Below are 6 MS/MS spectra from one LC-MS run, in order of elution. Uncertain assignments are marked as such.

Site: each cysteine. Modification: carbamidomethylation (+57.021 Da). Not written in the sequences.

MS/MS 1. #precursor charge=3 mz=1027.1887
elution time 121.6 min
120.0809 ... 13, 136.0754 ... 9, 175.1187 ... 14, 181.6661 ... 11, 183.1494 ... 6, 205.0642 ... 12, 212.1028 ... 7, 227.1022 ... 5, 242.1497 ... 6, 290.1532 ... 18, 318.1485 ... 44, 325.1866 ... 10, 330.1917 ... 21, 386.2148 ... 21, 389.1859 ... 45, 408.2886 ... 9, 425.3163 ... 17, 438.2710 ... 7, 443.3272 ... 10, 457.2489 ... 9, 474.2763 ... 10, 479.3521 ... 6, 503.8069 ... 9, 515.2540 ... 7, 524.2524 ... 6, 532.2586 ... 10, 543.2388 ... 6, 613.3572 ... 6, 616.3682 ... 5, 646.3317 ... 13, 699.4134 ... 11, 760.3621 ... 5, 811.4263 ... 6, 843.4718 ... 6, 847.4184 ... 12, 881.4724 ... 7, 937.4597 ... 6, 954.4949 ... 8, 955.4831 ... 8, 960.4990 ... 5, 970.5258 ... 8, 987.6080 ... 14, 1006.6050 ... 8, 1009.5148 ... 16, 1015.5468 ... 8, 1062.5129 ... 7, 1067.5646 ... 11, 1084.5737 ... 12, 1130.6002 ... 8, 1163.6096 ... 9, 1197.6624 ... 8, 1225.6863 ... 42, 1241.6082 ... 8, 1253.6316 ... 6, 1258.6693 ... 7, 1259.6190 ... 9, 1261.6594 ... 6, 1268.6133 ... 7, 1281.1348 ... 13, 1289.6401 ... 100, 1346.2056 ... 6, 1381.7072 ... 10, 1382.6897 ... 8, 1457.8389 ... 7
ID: M(+15.99)GLAIPGTNWIGQAAEAYLNQNIAQQLR plus a sodium ion in place of a proton (+21.982 Da), site not determined - 40%
Peak identities:
120.0809 ... 13 [?], 136.0754 ... 9 [imm. Y], 175.1187 ... 14 [y(1)+], 181.6661 ... 11 [?], 183.1494 ... 6 [?], 205.0642 ... 12 [b(2)+], 212.1028 ... 7 [?], 227.1022 ... 5 [?], 242.1497 ... 6 [int QL], 290.1532 ... 18 [a(3)+], 318.1485 ... 44 [b(3)+], 325.1866 ... 10 [b(4)-CH4SO+], 330.1917 ... 21 [?], 386.2148 ... 21 [?], 389.1859 ... 45 [b(4)+], 408.2886 ... 9 [?], 425.3163 ... 17 [?], 438.2710 ... 7 [b(5)-CH4SO+], 443.3272 ... 10 [?], 457.2489 ... 9 [?], 474.2763 ... 10 [?], 479.3521 ... 6 [?], 503.8069 ... 9 [?], 515.2540 ... 7 [?], 524.2524 ... 6 [?], 532.2586 ... 10 [?], 543.2388 ... 6 [?], 613.3572 ... 6 [?], 616.3682 ... 5 [?], 646.3317 ... 13 [?], 699.4134 ... 11 [?], 760.3621 ... 5 [?], 811.4263 ... 6 [?], 843.4718 ... 6 [?], 847.4184 ... 12 [?], 881.4724 ... 7 [?], 937.4597 ... 6 [?], 954.4949 ... 8 [?], 955.4831 ... 8 [y(17)++], 960.4990 ... 5 [?], 970.5258 ... 8 [y(8)+], 987.6080 ... 14 [?], 1006.6050 ... 8 [?], 1009.5148 ... 16 [?], 1015.5468 ... 8 [?], 1062.5129 ... 7 [?], 1067.5646 ... 11 [y(9)-NH3+], 1084.5737 ... 12 [y(9)+], 1130.6002 ... 8 [?], 1163.6096 ... 9 [?], 1197.6624 ... 8 [y(10)+], 1225.6863 ... 42 [?], 1241.6082 ... 8 [?], 1253.6316 ... 6 [?], 1258.6693 ... 7 [?], 1259.6190 ... 9 [?], 1261.6594 ... 6 [?], 1268.6133 ... 7 [?], 1281.1348 ... 13 [y(23)-NH3++], 1289.6401 ... 100 [y(23)++], 1346.2056 ... 6 [y(24)++], 1381.7072 ... 10 [y(25)++], 1382.6897 ... 8 [?], 1457.8389 ... 7 [?]

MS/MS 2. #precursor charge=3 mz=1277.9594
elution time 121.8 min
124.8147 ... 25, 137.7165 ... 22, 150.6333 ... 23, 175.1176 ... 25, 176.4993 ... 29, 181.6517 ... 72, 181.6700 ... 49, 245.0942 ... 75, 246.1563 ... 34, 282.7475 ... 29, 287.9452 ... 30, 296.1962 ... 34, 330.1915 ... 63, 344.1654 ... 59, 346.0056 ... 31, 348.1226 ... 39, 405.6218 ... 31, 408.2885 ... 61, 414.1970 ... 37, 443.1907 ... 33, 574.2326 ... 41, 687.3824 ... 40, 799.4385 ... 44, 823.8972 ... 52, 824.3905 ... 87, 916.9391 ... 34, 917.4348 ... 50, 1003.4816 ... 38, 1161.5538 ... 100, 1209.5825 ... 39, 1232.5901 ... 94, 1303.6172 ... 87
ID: AINDCPVVIDFIVGADAQVWPM(+15.99)VAAGTSNDEIQAAR selected as M+2 - 90%
Molecular formula: C166H261N45O55S2
Theoretical neutral mass: 3828.8451 Da
Cleavages seen: 11 of 35
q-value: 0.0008
Protein: Acetolactate synthase large subunit IlvB1 (ilvB1, P9WG41)
Location: 569-604
Protein's organism: Mycobacterium tuberculosis
Peak identities:
124.8147 ... 25 [?], 137.7165 ... 22 [?], 150.6333 ... 23 [?], 175.1176 ... 25 [y(1)+], 176.4993 ... 29 [?], 181.6517 ... 72 [?], 181.6700 ... 49 [?], 245.0942 ... 75 [?], 246.1563 ... 34 [y(2)+], 282.7475 ... 29 [?], 287.9452 ... 30 [?], 296.1962 ... 34 [int PVV], 330.1915 ... 63 [?], 344.1654 ... 59 [int PM(+15.99)V], 346.0056 ... 31 [?], 348.1226 ... 39 [?], 405.6218 ... 31 [?], 408.2885 ... 61 [?], 414.1970 ... 37 [b(4)+], 443.1907 ... 33 [?], 574.2326 ... 41 [b(5)+], 687.3824 ... 40 [y(6)+], 799.4385 ... 44 [?], 823.8972 ... 52 [y(16)++], 824.3905 ... 87 [?], 916.9391 ... 34 [y(17)++], 917.4348 ... 50 [y(17)++ 13C], 1003.4816 ... 38 [y(9)+], 1161.5538 ... 100 [y(11)+], 1209.5825 ... 39 [?], 1232.5901 ... 94 [y(12)+], 1303.6172 ... 87 [y(13)+]

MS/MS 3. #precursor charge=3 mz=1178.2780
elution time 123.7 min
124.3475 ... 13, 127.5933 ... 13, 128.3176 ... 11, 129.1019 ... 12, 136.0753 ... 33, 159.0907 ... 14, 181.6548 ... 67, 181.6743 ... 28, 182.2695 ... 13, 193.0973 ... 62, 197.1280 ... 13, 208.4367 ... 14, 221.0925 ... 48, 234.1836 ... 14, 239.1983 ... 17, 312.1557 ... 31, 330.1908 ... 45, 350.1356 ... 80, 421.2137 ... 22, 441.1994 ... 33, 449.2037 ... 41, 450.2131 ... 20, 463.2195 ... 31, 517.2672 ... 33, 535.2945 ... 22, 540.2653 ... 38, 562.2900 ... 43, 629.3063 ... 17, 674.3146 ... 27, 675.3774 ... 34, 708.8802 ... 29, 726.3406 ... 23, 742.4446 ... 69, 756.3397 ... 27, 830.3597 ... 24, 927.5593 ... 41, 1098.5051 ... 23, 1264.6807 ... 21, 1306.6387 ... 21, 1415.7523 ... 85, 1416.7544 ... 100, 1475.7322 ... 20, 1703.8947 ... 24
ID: GYEVLLLTDPVDEVWVGMVPEFDGKPLQSVAK selected as M+2 - 90%
Molecular formula: C163H252N36O49S
Theoretical neutral mass: 3529.8055 Da
Cleavages seen: 8 of 31
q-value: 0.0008
Protein: Chaperone protein HtpG (htpG, P9WMJ7)
Location: 469-500
Protein's organism: Mycobacterium tuberculosis
Peak identities:
124.3475 ... 13 [?], 127.5933 ... 13 [?], 128.3176 ... 11 [?], 129.1019 ... 12 [y(1)-H2O+], 136.0753 ... 33 [imm. Y], 159.0907 ... 14 [imm. W], 181.6548 ... 67 [?], 181.6743 ... 28 [?], 182.2695 ... 13 [?], 193.0973 ... 62 [a(2)+], 197.1280 ... 13 [?], 208.4367 ... 14 [?], 221.0925 ... 48 [b(2)+], 234.1836 ... 14 [?], 239.1983 ... 17 [?], 312.1557 ... 31 [int DPV], 330.1908 ... 45 [?], 350.1356 ... 80 [b(3)+], 421.2137 ... 22 [?], 441.1994 ... 33 [int PVDE], 449.2037 ... 41 [b(4)+], 450.2131 ... 20 [?], 463.2195 ... 31 [?], 517.2672 ... 33 [?], 535.2945 ... 22 [?], 540.2653 ... 38 [int PVDEV], 562.2900 ... 43 [b(5)+], 629.3063 ... 17 [?], 674.3146 ... 27 [int PEFDGK], 675.3774 ... 34 [b(6)+], 708.8802 ... 29 [?], 726.3406 ... 23 [?], 742.4446 ... 69 [y(7)+], 756.3397 ... 27 [?], 830.3597 ... 24 [?], 927.5593 ... 41 [y(9)+], 1098.5051 ... 23 [?], 1264.6807 ... 21 [?], 1306.6387 ... 21 [?], 1415.7523 ... 85 [y(13)+], 1416.7544 ... 100 [y(13)+ 13C], 1475.7322 ... 20 [?], 1703.8947 ... 24 [?]

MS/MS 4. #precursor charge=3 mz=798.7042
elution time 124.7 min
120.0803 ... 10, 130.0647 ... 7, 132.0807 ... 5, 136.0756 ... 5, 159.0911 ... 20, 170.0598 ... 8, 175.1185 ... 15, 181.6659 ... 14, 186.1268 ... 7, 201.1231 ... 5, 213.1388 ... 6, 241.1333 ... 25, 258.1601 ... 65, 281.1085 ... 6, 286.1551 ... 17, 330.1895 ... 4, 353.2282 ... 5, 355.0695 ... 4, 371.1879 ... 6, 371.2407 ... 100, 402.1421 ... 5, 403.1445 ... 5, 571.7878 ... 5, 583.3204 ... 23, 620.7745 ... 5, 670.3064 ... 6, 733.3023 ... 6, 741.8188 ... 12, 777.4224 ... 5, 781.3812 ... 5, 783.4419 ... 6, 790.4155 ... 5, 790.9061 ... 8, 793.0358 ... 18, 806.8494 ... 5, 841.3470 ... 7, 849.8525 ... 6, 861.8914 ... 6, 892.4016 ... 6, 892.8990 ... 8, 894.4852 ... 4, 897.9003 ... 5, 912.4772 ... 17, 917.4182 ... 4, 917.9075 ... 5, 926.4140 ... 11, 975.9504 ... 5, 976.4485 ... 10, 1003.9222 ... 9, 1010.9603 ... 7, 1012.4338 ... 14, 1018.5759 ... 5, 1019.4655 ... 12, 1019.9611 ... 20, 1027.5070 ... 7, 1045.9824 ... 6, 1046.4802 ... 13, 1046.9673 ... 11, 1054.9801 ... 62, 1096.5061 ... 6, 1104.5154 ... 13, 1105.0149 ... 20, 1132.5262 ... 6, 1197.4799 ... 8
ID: WVASVEELMNAVDESIPDPVR, carrying a calcium ion in place of two protons (+37.947 Da) at an undetermined site - 90%
Protein: Elongation factor Tu (tuf, P9WNN1)
Location: 186-206
Protein's organism: Mycobacterium tuberculosis
Peak identities:
120.0803 ... 10 [?], 130.0647 ... 7 [?], 132.0807 ... 5 [?], 136.0756 ... 5 [?], 159.0911 ... 20 [imm. W], 170.0598 ... 8 [?], 175.1185 ... 15 [y(1)+], 181.6659 ... 14 [?], 186.1268 ... 7 [y(3)++], 201.1231 ... 5 [int SI], 213.1388 ... 6 [?], 241.1333 ... 25 [?], 258.1601 ... 65 [a(2)+], 281.1085 ... 6 [?], 286.1551 ... 17 [b(2)+], 330.1895 ... 4 [?], 353.2282 ... 5 [y(3)-H2O+], 355.0695 ... 4 [?], 371.1879 ... 6 [?], 371.2407 ... 100 [y(3)+], 402.1421 ... 5 [?], 403.1445 ... 5 [?], 571.7878 ... 5 [?], 583.3204 ... 23 [y(5)+], 620.7745 ... 5 [?], 670.3064 ... 6 [?], 733.3023 ... 6 [?], 741.8188 ... 12 [?], 777.4224 ... 5 [?], 781.3812 ... 5 [?], 783.4419 ... 6 [y(7)+], 790.4155 ... 5 [?], 790.9061 ... 8 [?], 793.0358 ... 18 [p-NH3+++], 806.8494 ... 5 [?], 841.3470 ... 7 [?], 849.8525 ... 6 [?], 861.8914 ... 6 [y(15)++], 892.4016 ... 6 [?], 892.8990 ... 8 [?], 894.4852 ... 4 [y(8)-H2O+], 897.9003 ... 5 [?], 912.4772 ... 17 [y(8)+], 917.4182 ... 4 [y(16)-H2O++], 917.9075 ... 5 [y(16)-NH3++], 926.4140 ... 11 [y(16)++], 975.9504 ... 5 [y(17)++], 976.4485 ... 10 [y(17)++ 13C], 1003.9222 ... 9 [?], 1010.9603 ... 7 [y(18)-NH3++], 1012.4338 ... 14 [?], 1018.5759 ... 5 [?], 1019.4655 ... 12 [y(18)++], 1019.9611 ... 20 [y(18)++ 13C], 1027.5070 ... 7 [y(9)+], 1045.9824 ... 6 [y(19)-H2O++], 1046.4802 ... 13 [y(19)-NH3++], 1046.9673 ... 11 [?], 1054.9801 ... 62 [y(19)++], 1096.5061 ... 6 [?], 1104.5154 ... 13 [y(20)++], 1105.0149 ... 20 [y(20)++ 13C], 1132.5262 ... 6 [?], 1197.4799 ... 8 [b(10)+]

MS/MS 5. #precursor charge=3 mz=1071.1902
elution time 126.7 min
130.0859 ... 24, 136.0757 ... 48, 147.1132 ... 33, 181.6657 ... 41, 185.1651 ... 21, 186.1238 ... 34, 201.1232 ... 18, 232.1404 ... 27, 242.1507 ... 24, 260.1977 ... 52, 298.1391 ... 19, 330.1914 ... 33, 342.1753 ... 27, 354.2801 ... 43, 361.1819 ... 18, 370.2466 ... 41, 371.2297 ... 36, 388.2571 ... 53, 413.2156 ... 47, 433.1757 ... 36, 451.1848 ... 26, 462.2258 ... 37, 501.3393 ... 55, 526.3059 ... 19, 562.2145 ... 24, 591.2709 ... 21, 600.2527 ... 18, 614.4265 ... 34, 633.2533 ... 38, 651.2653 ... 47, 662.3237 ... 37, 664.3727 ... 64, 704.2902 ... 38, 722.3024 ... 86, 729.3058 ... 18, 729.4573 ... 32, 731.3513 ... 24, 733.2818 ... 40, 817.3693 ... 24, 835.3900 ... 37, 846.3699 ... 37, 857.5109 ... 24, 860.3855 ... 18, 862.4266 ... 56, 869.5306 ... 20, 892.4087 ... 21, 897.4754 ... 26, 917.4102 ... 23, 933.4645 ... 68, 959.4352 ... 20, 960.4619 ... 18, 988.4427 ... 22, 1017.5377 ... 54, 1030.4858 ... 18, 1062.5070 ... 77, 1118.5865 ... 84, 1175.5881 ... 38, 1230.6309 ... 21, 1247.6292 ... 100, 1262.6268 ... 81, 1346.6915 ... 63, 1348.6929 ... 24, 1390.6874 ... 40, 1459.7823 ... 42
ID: DAYTEAALGM(+15.99)LDGGADAILVETCQDLLQLK selected as M+1 - 99%
Molecular formula: C137H224N34O50S2
Theoretical neutral mass: 3209.5472 Da
Cleavages seen: 17 of 29
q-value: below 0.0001
Protein: Methionine synthase (metH, O33259)
Location: 146-175
Protein's organism: Mycobacterium tuberculosis
Peak identities:
130.0859 ... 24 [y(1)-NH3+], 136.0757 ... 48 [imm. Y], 147.1132 ... 33 [y(1)+], 181.6657 ... 41 [?], 185.1651 ... 21 [?], 186.1238 ... 34 [?], 201.1232 ... 18 [?], 232.1404 ... 27 [?], 242.1507 ... 24 [int LQ], 260.1977 ... 52 [y(2)+], 298.1391 ... 19 [?], 330.1914 ... 33 [?], 342.1753 ... 27 [?], 354.2801 ... 43 [?], 361.1819 ... 18 [?], 370.2466 ... 41 [y(3)-H2O+], 371.2297 ... 36 [y(3)-NH3+], 388.2571 ... 53 [y(3)+], 413.2156 ... 47 [?], 433.1757 ... 36 [b(4)-H2O+], 451.1848 ... 26 [b(4)+], 462.2258 ... 37 [?], 501.3393 ... 55 [y(4)+], 526.3059 ... 19 [?], 562.2145 ... 24 [b(5)-H2O+], 591.2709 ... 21 [?], 600.2527 ... 18 [?], 614.4265 ... 34 [y(5)+], 633.2533 ... 38 [b(6)-H2O+], 651.2653 ... 47 [b(6)+], 662.3237 ... 37 [?], 664.3727 ... 64 [?], 704.2902 ... 38 [b(7)-H2O+], 722.3024 ... 86 [b(7)+], 729.3058 ... 18 [?], 729.4573 ... 32 [y(6)+], 731.3513 ... 24 [?], 733.2818 ... 40 [?], 817.3693 ... 24 [b(8)-H2O+], 835.3900 ... 37 [b(8)+], 846.3699 ... 37 [?], 857.5109 ... 24 [y(7)+], 860.3855 ... 18 [?], 862.4266 ... 56 [?], 869.5306 ... 20 [?], 892.4087 ... 21 [b(9)+], 897.4754 ... 26 [?], 917.4102 ... 23 [?], 933.4645 ... 68 [?], 959.4352 ... 20 [?], 960.4619 ... 18 [?], 988.4427 ... 22 [?], 1017.5377 ... 54 [y(8)+], 1030.4858 ... 18 [?], 1062.5070 ... 77 [?], 1118.5865 ... 84 [y(9)+], 1175.5881 ... 38 [?], 1230.6309 ... 21 [?], 1247.6292 ... 100 [y(10)+], 1262.6268 ... 81 [?], 1346.6915 ... 63 [y(11)+], 1348.6929 ... 24 [?], 1390.6874 ... 40 [?], 1459.7823 ... 42 [y(12)+]

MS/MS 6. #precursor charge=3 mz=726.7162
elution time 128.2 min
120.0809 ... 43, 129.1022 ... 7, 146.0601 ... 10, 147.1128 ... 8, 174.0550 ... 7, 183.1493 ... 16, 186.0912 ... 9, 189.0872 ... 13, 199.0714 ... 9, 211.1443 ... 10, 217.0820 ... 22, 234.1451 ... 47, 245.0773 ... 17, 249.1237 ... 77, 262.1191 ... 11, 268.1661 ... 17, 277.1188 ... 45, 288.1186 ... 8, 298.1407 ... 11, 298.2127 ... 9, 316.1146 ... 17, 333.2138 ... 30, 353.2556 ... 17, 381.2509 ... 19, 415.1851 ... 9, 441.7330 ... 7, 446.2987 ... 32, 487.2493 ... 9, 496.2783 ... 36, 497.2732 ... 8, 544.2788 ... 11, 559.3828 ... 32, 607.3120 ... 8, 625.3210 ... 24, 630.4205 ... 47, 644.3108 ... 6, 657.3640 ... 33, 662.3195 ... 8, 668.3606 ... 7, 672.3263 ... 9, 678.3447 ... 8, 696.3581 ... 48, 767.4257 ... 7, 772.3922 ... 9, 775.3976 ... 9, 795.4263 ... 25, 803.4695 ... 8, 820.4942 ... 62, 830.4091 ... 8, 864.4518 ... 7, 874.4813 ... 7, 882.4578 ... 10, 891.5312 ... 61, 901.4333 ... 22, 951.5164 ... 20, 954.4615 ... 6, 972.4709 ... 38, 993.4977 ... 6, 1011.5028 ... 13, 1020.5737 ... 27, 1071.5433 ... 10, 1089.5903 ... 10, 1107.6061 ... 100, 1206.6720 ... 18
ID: FEPLGIDEAVSEAW(+3.99)ALLVSK - 90%
Molecular formula: C100H156N22O32
Theoretical neutral mass: 2177.1256 Da
Cleavages seen: 16 of 19
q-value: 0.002
Protein: Ribonuclease VapC4 (vapC4, O07783)
Location: 67-86
Protein's organism: Mycobacterium tuberculosis
Peak identities:
120.0809 ... 43 [imm. F], 129.1022 ... 7 [y(1)-H2O+], 146.0601 ... 10 [?], 147.1128 ... 8 [y(1)+], 174.0550 ... 7 [?], 183.1493 ... 16 [int PL-CO], 186.0912 ... 9 [?], 189.0872 ... 13 [int SE-CO], 199.0714 ... 9 [int SE-H2O], 211.1443 ... 10 [int PL], 217.0820 ... 22 [int SE], 234.1451 ... 47 [y(2)+], 245.0773 ... 17 [int DE], 249.1237 ... 77 [a(2)+], 262.1191 ... 11 [int AW(+3.99)], 268.1661 ... 17 [int PLG], 277.1188 ... 45 [b(2)+], 288.1186 ... 8 [int SEA], 298.1407 ... 11 [?], 298.2127 ... 9 [int ALL], 316.1146 ... 17 [int DEA], 333.2138 ... 30 [y(3)+], 353.2556 ... 17 [?], 381.2509 ... 19 [int PLGI], 415.1851 ... 9 [int GIDE], 441.7330 ... 7 [?], 446.2987 ... 32 [y(4)+], 487.2493 ... 9 [?], 496.2783 ... 36 [int PLGID], 497.2732 ... 8 [?], 544.2788 ... 11 [b(5)+], 559.3828 ... 32 [y(5)+], 607.3120 ... 8 [?], 625.3210 ... 24 [int PLGIDE], 630.4205 ... 47 [y(6)+], 644.3108 ... 6 [?], 657.3640 ... 33 [b(6)+], 662.3195 ... 8 [?], 668.3606 ... 7 [?], 672.3263 ... 9 [?], 678.3447 ... 8 [?], 696.3581 ... 48 [?], 767.4257 ... 7 [?], 772.3922 ... 9 [b(7)+], 775.3976 ... 9 [?], 795.4263 ... 25 [?], 803.4695 ... 8 [y(7)-NH3+], 820.4942 ... 62 [y(7)+], 830.4091 ... 8 [?], 864.4518 ... 7 [?], 874.4813 ... 7 [?], 882.4578 ... 10 [?], 891.5312 ... 61 [y(8)+], 901.4333 ... 22 [b(8)+], 951.5164 ... 20 [y(18)++], 954.4615 ... 6 [b(9)-H2O+], 972.4709 ... 38 [b(9)+], 993.4977 ... 6 [?], 1011.5028 ... 13 [?], 1020.5737 ... 27 [y(9)+], 1071.5433 ... 10 [b(10)+], 1089.5903 ... 10 [y(10)-H2O+], 1107.6061 ... 100 [y(10)+], 1206.6720 ... 18 [y(11)+]

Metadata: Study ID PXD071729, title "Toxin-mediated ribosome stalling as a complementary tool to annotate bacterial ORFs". Sampled organism(s): Mycobacterium tuberculosis H37Rv. Cleaved with trypsin. The data come from Orbitrap Eclipse.